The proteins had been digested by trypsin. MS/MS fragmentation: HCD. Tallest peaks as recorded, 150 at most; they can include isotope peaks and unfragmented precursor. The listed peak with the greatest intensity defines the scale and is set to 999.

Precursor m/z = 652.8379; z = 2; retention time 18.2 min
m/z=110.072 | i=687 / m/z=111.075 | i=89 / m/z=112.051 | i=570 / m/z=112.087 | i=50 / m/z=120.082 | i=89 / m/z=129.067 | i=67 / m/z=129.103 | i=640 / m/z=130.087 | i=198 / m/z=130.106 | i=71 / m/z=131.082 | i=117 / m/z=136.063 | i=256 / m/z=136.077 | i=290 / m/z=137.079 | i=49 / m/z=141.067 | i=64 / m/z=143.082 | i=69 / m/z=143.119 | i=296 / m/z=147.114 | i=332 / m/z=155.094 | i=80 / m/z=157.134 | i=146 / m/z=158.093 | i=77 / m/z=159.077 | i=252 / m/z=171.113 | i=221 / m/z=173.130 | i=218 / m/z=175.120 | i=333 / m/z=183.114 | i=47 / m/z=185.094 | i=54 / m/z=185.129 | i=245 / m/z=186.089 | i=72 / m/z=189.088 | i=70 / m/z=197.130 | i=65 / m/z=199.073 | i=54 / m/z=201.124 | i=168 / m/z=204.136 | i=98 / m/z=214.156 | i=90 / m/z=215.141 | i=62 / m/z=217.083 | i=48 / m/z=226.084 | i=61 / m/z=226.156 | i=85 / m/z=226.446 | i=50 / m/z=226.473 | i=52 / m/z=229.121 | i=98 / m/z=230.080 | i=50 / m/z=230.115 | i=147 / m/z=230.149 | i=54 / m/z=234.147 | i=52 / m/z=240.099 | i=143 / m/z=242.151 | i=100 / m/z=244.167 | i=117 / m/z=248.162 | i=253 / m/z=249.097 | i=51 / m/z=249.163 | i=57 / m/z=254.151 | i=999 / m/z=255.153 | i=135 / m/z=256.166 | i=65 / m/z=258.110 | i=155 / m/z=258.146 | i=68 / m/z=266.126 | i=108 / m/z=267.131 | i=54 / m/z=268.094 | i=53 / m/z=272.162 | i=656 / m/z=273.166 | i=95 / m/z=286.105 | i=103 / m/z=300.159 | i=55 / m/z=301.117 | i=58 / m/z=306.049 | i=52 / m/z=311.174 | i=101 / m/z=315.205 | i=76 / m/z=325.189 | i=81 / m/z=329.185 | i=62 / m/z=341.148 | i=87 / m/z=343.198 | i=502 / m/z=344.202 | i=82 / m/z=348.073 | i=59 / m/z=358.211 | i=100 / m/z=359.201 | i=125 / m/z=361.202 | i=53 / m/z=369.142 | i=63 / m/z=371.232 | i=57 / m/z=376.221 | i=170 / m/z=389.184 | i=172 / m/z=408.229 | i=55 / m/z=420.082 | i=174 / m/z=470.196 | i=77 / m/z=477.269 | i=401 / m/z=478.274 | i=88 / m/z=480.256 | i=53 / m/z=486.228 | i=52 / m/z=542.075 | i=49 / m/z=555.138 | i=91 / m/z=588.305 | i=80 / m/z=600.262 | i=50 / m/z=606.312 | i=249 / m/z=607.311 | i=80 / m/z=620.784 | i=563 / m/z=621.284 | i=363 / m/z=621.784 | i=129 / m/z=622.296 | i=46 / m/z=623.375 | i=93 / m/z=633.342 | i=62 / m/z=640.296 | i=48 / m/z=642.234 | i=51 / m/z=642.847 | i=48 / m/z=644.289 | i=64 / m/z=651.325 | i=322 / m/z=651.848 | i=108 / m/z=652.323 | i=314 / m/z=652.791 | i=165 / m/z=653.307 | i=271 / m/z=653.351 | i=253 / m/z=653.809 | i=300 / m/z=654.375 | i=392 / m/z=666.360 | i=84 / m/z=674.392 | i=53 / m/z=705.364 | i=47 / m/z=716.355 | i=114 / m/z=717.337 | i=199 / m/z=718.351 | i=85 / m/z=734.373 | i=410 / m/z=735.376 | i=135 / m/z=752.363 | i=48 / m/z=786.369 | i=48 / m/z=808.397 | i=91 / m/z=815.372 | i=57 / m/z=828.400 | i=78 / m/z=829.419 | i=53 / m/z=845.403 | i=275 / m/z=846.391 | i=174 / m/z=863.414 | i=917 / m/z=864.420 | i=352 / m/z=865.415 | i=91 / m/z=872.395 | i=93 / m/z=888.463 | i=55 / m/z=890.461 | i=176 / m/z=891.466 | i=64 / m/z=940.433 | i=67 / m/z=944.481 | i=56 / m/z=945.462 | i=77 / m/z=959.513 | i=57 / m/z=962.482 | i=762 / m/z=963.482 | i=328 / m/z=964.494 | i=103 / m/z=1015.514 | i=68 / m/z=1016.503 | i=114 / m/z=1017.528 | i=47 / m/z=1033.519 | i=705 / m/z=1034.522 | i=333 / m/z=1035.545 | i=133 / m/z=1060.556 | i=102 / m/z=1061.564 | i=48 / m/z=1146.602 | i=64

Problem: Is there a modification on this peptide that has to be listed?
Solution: Nope.

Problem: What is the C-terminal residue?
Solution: K = lysine.

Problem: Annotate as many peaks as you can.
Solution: 129.103: y1-H2O | 130.087: y1-NH3 | 130.106: y1-H2O iso1 | 131.082: a2 | 141.067: b2-H2O | 143.119: internal AV-CO | 147.114: y1 | 157.134: internal IA-CO | 159.077: b2 | 171.113: internal AV | 173.130: internal SI-CO | 183.114: internal SI-H2O | 185.129: internal IA | 201.124: internal SI | 229.121: internal VE | 230.115: internal TQ | 230.149: y2-H2O | 240.099: internal EQ-H2O | 244.167: a3 | 248.162: y2 | 249.163: y2 iso1 | 254.151: b3-H2O | 255.153: b3-H2O iso1 | 258.110: internal EQ | 272.162: b3 | 273.166: b3 iso1 | 300.159: internal AVE | 315.205: a4 | 325.189: b4-H2O | 343.198: b4 | 344.202: b4 iso1 | 358.211: y3-H2O | 371.232: internal SIAV | 376.221: y3 | 477.269: y4 | 478.274: y4 iso1 | 588.305: y5-H2O | 606.312: y5 | 607.311: y5 iso1 | 716.355: y6-H2O | 734.373: y6 | 735.376: y6 iso1 | 845.403: y7-H2O | 846.391: y7-NH3 | 863.414: y7 | 864.420: y7 iso1 | 944.481: y8-H2O | 945.462: y8-NH3 | 962.482: y8 | 963.482: y8 iso1 | 1015.514: y9-H2O | 1016.503: y9-NH3 | 1033.519: y9 | 1034.522: y9 iso1 | 1146.602: y10

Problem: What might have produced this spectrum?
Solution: ASIAVEQETQTK
Probability correct: 99%

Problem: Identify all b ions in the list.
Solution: b2, b3 and b4.

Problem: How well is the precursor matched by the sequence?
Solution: m/z (calc) = 652.8383; error = -0.5 ppm.